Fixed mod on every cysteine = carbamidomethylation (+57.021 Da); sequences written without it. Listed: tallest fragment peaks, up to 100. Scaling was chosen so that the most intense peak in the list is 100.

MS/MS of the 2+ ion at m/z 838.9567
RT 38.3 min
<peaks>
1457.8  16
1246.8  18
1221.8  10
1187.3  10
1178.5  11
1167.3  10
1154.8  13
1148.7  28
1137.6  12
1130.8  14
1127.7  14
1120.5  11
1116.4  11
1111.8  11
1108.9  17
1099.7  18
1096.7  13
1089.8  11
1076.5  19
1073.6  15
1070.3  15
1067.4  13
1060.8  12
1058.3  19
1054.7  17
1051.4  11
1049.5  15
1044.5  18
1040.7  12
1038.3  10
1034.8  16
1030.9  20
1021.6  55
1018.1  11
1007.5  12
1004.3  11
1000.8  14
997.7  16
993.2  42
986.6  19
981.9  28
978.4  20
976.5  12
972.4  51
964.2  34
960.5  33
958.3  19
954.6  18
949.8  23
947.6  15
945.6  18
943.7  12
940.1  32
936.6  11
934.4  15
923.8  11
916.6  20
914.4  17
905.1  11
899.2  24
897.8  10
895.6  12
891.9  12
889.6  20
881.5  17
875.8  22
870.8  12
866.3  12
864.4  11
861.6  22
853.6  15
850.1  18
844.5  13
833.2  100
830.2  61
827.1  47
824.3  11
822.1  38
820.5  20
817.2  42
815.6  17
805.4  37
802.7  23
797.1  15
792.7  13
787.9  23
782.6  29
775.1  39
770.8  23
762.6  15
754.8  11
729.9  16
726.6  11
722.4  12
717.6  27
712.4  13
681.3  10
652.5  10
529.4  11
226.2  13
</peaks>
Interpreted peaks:
- b2-H2O or y2-H2O, 226.2
- y4 or b5, 529.4
- y13 2+ or b13 2+, 717.6
- b7-NH3 or y6-H2O, 722.4
- y10 or b11, 1148.7
- precursor-H2O 2+, 830.2
Best hit: SRTPSLPTPPNREPK
Confidence: moderate, 80%
Precursor neutral mass: 1675.899 Da

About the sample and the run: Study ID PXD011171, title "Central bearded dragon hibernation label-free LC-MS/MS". The sample was taken from Pogona vitticeps. Protease: trypsin. Mass spectrometer: Orbitrap Fusion Lumos. Fragments were measured at unit resolution, so match them within 0.5 m/z.